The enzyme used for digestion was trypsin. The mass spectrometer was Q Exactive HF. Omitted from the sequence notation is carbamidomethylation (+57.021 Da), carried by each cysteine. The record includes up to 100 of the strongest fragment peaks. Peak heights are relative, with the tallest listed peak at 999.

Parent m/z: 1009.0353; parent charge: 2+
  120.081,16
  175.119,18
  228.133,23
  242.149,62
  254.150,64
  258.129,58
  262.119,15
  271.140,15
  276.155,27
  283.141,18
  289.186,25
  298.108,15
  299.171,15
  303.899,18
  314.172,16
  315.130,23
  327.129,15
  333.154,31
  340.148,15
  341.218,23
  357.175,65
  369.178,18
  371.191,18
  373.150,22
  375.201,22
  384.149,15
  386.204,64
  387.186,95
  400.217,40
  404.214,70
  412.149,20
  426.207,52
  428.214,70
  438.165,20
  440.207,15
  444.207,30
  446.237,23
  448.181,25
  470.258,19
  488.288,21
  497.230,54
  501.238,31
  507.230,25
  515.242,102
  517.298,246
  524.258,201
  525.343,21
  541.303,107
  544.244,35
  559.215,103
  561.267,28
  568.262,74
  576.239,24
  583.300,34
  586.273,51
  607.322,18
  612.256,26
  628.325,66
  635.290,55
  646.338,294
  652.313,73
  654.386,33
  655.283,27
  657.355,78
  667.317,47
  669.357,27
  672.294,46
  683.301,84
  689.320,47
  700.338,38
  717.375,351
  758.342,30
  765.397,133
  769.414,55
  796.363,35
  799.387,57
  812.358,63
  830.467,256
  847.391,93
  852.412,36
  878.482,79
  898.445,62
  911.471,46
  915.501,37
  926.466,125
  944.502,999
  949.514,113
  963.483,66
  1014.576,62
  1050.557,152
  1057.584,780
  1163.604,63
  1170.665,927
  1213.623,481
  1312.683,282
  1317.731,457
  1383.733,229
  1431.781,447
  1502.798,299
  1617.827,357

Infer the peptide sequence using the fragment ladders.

The neutral mass calculated from the precursor m/z 1009.0353 and charge 2+ is 2016.056 Da.

y ladder (C-terminus first), start = water + proton (19.018):
y2 276.155: +257.137 = possibly E + K, or R + T (order not shown)
y3 404.214: +128.059 = Q
y4 517.298: +113.084 = L/I
y5 646.338: +129.040 = E
y6 717.375: +71.037 = A
y7 830.467: +113.092 = L/I
y8 944.502: +114.035 = N
y9 1057.584: +113.082 = L/I
y10 1170.665: +113.081 = L/I
y11 1317.731: +147.066 = F
y12 1431.781: +114.050 = N
y13 1502.798: +71.017 = A
y14 1617.827: +115.029 = D
Delta (MH+ - last y): 399.24 = a stretch of undetermined residues

b-ion series, N-terminus onward, starting at 1.007 (a proton):
b(n) 400.217: +399.210 = a stretch of undetermined residues
b(n) 515.242: +115.025 = D
b(n) 586.273: +71.031 = A
b(n) 847.391: +261.118 = possibly F + N (order not shown)

From these steps alone: {399.210}DANFLLNLAELQ{257.137}. I and L are not distinguished.

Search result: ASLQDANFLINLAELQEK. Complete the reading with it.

399.210 Da is ASLQ, whose residues add up to 399.212.
257.137 Da is EK, whose residues add up to 257.138.
The whole peptide comes to 2016.053 Da, against 2016.056 measured.

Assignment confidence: 0.99
Identified fragments:
m/z 120.08: imm F
m/z 228.13: internal IN
m/z 242.15: internal LQ
m/z 254.15: b3-H2O
m/z 262.12: internal NF
m/z 276.16: y2
m/z 299.17: internal NLA
m/z 314.17: internal LAE
m/z 315.13: internal QDA
m/z 333.15: internal ANF
m/z 341.22: internal LIN
m/z 357.18: internal LQD
m/z 371.19: internal ELQ
m/z 375.20: internal NFL
m/z 386.20: y3-H2O
m/z 387.19: y3-NH3
m/z 400.22: b4
m/z 404.21: y3
m/z 428.21: internal LQDA
m/z 444.21: internal SLQD
m/z 446.24: internal ANFL
m/z 448.18: internal DANF
m/z 488.29: internal NFLI
m/z 497.23: b5-H2O
m/z 515.24: b5
m/z 517.30: y4
m/z 568.26: b6-H2O
m/z 586.27: b6
m/z 628.33: y5-H2O
m/z 646.34: y5
m/z 683.30: b7-NH3
m/z 717.38: y6
m/z 830.47: y7
m/z 847.39: b8
m/z 944.50: y8
m/z 1057.58: y9
m/z 1170.67: y10
m/z 1317.73: y11
m/z 1431.78: y12
m/z 1502.80: y13
m/z 1617.83: y14